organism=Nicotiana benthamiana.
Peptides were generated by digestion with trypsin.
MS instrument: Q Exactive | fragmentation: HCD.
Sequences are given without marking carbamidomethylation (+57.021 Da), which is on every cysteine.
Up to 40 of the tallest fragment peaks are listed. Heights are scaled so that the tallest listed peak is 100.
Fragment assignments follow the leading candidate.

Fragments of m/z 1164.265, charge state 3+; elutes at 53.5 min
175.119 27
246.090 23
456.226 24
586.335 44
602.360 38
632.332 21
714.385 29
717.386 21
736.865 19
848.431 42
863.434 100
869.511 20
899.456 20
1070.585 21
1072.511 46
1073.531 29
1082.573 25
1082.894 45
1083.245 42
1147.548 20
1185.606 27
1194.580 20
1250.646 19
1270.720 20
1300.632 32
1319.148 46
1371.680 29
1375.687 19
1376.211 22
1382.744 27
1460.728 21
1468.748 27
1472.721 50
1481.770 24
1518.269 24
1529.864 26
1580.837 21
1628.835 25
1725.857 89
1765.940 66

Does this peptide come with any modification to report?
Modifications to report: none.

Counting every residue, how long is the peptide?
Residues: 33.

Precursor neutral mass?
3489.773 Da, the result of (m/z minus 1.00728) times 3.

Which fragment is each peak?
175.12 is y1 +R; 602.36 is y6; 717.39 is y7 +D; 848.43 is y8 +M; 1072.51 is y10 +SH; 1185.61 is y11 +I; 1300.63 is y12 +D; 1371.68 is y13 +A; 1472.72 is y14 +T; 736.87 is y14++; 1628.84 is y16 +GV; 1725.86 is y17 +P; 863.43 is y17++; 1250.65 is y24++; 1319.15 is y25++ +H; 1375.69 is y26++ +L; 1468.75 is y28++ +SV; 1518.27 is y29++ +V; 1082.57 is y31+++ +PL; 246.09 is b2 +MN; 456.23 is b4 +PL; 1481.77 is b13; 1580.84 is b14 +V; 1765.94 is b16 +NA

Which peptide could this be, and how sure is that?
- MNPLVSVLHLYDVVNAPGVTADISHMDTGAVVR 0.99